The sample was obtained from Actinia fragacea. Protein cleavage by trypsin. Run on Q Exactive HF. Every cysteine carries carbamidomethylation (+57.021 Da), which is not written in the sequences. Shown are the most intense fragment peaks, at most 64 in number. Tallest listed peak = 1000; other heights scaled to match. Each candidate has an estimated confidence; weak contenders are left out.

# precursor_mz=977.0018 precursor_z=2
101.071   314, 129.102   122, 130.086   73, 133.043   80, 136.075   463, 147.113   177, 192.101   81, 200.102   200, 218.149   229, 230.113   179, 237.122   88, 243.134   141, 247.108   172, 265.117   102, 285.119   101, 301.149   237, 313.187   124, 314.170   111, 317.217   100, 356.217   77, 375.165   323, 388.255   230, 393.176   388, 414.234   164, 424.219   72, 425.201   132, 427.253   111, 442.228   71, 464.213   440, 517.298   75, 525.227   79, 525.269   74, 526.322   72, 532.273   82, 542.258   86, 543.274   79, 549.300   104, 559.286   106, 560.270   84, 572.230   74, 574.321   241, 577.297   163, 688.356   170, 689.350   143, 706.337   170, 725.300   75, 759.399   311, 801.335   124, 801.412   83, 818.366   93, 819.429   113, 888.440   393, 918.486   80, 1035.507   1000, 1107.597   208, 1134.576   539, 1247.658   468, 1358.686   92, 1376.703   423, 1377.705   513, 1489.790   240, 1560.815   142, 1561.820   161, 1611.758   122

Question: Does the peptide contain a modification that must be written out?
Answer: The answer is no.

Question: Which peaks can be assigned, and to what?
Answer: 101.071 (imm. Q); 129.102 (y(1)-H2O); 130.086 (y(1)-NH3); 136.075 (imm. Y); 147.113 (y(1)); 200.102 (internal-QA); 218.149 (y(2)); 230.113 (internal-TQ); 237.122 (a(2)); 243.134 (internal-LE); 247.108 (b(2)-H2O); 265.117 (b(2)); 301.149 (internal-TQA); 313.187 (internal-QAL); 314.170 (internal-ALE); 317.217 (y(3)); 356.217 (internal-LEL); 375.165 (b(3)-H2O); 388.255 (y(4)); 393.176 (b(3)); 414.234 (internal-TQAL); 427.253 (internal-ALEL); 442.228 (internal-QALE); 464.213 (b(4)); 517.298 (y(5)); 549.300 (a(5)); 559.286 (b(5)-H2O); 560.270 (b(5)-NH3); 574.321 (y(6)); 577.297 (b(5)); 688.356 (y(7)); 706.337 (b(6)); 759.399 (y(8)); 801.412 (b(7)-H2O); 819.429 (b(7)); 888.440 (y(9)); 918.486 (b(8)); 1035.507 (y(10)); 1134.576 (y(11)); 1247.658 (y(12)); 1358.686 (y(13)-H2O); 1376.703 (y(13)); 1377.705 (y(13) isotope); 1489.790 (y(14)); 1560.815 (y(15)); 1561.820 (y(15) isotope)

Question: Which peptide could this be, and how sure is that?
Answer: YTQALELVFEANGEAVAK
Posterior probability: 99%
Runners-up: nothing close

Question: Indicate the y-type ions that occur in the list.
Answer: y1, y2, y3, y4, y5, y6, y7, y8, y9, y10, y11, y12, y13, y14 and y15.

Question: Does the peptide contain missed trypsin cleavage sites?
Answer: It has none.

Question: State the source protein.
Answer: Uncharacterized protein LOC116290938 (LOC116290938, A0A6P8HMQ5, Actinia tenebrosa), residues 524 to 541; number of other genes with the same peptide: 1.